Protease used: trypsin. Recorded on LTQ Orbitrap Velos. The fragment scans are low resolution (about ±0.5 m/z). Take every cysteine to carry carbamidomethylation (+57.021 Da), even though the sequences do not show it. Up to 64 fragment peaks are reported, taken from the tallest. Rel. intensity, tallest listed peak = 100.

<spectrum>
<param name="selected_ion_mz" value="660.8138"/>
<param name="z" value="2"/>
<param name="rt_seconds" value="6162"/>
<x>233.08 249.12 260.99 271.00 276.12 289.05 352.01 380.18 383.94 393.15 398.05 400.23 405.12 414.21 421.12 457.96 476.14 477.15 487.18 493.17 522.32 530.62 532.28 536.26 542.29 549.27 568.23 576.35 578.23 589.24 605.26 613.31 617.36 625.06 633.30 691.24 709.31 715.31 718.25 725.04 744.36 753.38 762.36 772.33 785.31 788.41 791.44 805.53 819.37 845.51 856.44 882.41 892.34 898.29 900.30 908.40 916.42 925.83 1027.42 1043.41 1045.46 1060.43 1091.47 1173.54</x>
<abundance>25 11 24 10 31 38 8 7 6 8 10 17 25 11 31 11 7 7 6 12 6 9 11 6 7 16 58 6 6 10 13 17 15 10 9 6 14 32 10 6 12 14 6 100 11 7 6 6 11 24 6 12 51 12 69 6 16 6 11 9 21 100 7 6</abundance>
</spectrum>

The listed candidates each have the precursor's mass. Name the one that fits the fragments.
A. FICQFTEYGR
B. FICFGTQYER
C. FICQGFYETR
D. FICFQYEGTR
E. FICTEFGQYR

Option C: FICQGFYETR.

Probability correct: 0.99
Marked peaks: 772.33 y6+, 1060.43 y8+, 900.30 y7+, 568.23 y4+, 715.31 y5+, 421.12 b3+, 276.12 y2+, 405.12 y3+, 233.08 a2+, 260.99 b2+, 1045.46 b8+, 916.42 b7+, 549.27 b4+, 753.38 b6+, 882.41 y7-H2O+, 898.29 b7-H2O+, 532.28 b4-NH3+, 1027.42 b8-H2O+, 589.24 b5-NH3+, 1043.41 y8-NH3+, 530.62 y8++, 393.15 a3+, 1173.54 y9+